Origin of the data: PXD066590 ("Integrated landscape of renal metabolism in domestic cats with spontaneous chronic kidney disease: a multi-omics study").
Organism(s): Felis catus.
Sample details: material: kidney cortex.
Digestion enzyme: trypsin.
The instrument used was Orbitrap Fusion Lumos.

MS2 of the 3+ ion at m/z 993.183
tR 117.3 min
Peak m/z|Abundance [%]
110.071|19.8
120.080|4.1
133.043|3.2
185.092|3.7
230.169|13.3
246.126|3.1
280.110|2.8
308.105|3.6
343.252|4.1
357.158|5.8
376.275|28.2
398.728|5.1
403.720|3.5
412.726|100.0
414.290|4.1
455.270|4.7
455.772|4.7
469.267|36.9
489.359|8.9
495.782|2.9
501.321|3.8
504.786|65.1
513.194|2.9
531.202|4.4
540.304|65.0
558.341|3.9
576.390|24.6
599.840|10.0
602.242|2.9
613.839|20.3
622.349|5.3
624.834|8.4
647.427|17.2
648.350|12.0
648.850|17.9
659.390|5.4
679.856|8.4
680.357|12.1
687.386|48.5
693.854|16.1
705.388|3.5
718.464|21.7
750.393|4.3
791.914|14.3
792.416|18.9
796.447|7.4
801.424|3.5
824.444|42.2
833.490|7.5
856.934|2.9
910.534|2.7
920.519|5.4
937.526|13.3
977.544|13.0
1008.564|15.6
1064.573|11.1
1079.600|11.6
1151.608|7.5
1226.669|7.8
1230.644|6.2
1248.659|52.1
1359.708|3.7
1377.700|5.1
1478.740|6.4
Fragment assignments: y1 376.275, y2 489.359, y3 576.390, y4 647.427, y5 718.464, y6 833.490, y7 920.519, y8 977.544, y9 1064.573, y10 1151.608, y11 1248.659, y11^2 624.834, y12 1377.700, y13 1478.740, b1 343.252, b2 414.290, b3 501.321, b4 558.341, b5 687.386, b6 824.444, b6^2 412.726, b7 937.526, b7^2 469.267, b8 1008.564, b8^2 504.786, b9 1079.600, b9^2 540.304, b10 1226.669, b10^2 613.839, b11^2 693.854, b12^2 750.393, y11-18 1230.644, b6-18^2 403.720, b8-18^2 495.782, b13-18^2 791.914, a5 659.390, a6 796.447, int(PS) 185.092, int(FC[+57.0215]-28) 280.110, int(FC[+57.0215]) 308.105, int(PSSGSD) 531.202, H immonium 110.071, F immonium 120.080, C(cam) immonium 133.043, intact tag 230.169, b13-18^2 iso1 792.416
Peptide matches: {"[+229.1629]-LASGEHIAAFC[+57.0215]LTEPSSGSDAASIK[+229.1629]": "near certain, 99%"}
Calculated monoisotopic mass: 2976.5268 Da; Intensity explained: 88%; Backbone bonds with an ion: 24 of 24; From protein: Acyl-CoA dehydrogenase family member 9 (ACAD9, A0ABI7WV24); Organism: Felis catus; Observed mass: 2976.527 Da; Order taken from the database: none